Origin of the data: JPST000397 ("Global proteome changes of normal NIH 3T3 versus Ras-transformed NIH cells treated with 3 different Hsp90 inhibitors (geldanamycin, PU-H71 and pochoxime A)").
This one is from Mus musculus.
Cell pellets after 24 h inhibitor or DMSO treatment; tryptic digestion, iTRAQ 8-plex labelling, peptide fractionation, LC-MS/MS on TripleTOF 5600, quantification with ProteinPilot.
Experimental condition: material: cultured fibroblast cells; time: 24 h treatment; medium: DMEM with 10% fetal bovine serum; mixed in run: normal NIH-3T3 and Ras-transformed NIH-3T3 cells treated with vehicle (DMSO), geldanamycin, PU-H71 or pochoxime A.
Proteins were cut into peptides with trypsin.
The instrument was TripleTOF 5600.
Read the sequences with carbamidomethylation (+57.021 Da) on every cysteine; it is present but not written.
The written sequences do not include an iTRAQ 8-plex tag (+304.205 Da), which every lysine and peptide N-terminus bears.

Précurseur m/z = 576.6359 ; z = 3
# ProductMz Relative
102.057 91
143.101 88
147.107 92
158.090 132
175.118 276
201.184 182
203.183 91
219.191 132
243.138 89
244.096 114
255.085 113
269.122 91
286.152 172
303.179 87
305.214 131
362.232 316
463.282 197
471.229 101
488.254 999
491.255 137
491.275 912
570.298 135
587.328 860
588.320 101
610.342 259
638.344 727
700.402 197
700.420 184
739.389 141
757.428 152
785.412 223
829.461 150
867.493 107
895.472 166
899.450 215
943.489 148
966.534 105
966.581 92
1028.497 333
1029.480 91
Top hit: GEFFNELVGQQR, 99%
Mods: only the fixed ones
Monoisotopic mass: 1726.8945 Da
Intensity explained: 72%
Cleavages seen: 10 of 11
Taxon: Mus musculus
Precursor neutral mass: 1726.886 Da
Stretches of unproven order: G9-Q10
Annotated peaks: 175.118 is y1+ | 303.179 is y2+ | 488.254 is y4+ | 587.328 is y5+ | 700.402 is y6+ | 829.461 is y7+ | 943.489 is y8+ | 362.232 is b1+ | 491.275 is b2+ | 638.344 is b3+ | 785.412 is b4+ | 899.450 is b5+ | 1028.497 is b6+ | 158.090 is y1-NH3+ | 286.152 is y2-NH3+ | 471.229 is y4-NH3+ | 570.298 is y5-NH3+ | 463.282 is a2+ | 610.342 is a3+